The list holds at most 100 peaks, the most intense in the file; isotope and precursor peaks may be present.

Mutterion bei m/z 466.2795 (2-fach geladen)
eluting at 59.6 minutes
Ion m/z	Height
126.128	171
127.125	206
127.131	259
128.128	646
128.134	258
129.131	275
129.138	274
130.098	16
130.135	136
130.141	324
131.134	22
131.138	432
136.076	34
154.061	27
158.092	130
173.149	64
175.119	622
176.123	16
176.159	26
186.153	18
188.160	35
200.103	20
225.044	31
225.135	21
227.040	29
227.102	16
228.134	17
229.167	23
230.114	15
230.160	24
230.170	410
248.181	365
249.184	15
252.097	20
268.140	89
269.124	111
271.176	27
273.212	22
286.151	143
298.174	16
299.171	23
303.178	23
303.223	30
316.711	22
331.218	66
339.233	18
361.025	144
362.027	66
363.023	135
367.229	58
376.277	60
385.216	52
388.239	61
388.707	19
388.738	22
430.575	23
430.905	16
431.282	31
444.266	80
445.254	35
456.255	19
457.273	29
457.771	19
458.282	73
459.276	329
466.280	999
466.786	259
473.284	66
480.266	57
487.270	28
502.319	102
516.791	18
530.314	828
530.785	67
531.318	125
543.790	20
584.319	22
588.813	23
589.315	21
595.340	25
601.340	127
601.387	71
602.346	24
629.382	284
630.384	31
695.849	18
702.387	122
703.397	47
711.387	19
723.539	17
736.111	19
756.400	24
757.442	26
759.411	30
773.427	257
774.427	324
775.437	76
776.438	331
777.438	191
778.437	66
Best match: [TMT6plex]-TGAAVQR
Conf.: 0.98
Modified residues: a TMT 6/10/11-plex tag on the N-terminus; Monoisotopic mass: 930.5450 Da; Precursor mass error: -0.6 ppm; Matched intensity: 69%; Backbone bonds with an ion: 6 of 6; Species: Homo sapiens; Order not shown by the fragments: none
Peak annotations: 466.280 = prec 2+; 530.314 = b(4); 128.128 = reporter ion; 175.119 = y(1); 131.138 = reporter ion; 230.170 = tag ion; 459.276 = b(3); 130.141 = reporter ion; 629.382 = b(5); 129.131 = reporter ion; 129.138 = reporter ion; 466.786 = prec 2+ iso1; 127.131 = reporter ion; 128.134 = reporter ion; 127.125 = reporter ion; 126.128 = reporter ion; 286.151 = y(2)-NH3; 130.135 = reporter ion; 158.092 = y(1)-NH3; 601.340 = y(6); 531.318 = b(4) iso1; 502.319 = a(4); 601.387 = a(5); 331.218 = b(1); 473.284 = y(4); 388.239 = b(2); 385.216 = y(3)-NH3; 431.282 = a(3); 630.384 = b(5) iso1; 303.223 = a(1); 457.273 = prec-H2O 2+; 757.442 = b(6); 602.346 = y(6) iso1; 299.171 = AVQ internal; 303.178 = y(2); 584.319 = y(6)-NH3; 131.134 = reporter ion; 200.103 = GAA internal; 457.771 = prec-H2O 2+ iso1; 456.255 = y(4)-NH3; 228.134 = VQ internal; 176.123 = y(1) iso1

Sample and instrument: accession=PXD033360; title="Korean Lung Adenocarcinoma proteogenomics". The sample originates from Homo sapiens. Sample details: material: lung tissue; clinical group: never-smoker lung adenocarcinoma without EGFR or ALK alteration; extract: tryptic peptides, high-pH reversed-phase fraction, global proteome; fraction: 4. The proteins were cleaved with trypsin. Fragmentation by HCD; spectra measured on Q Exactive.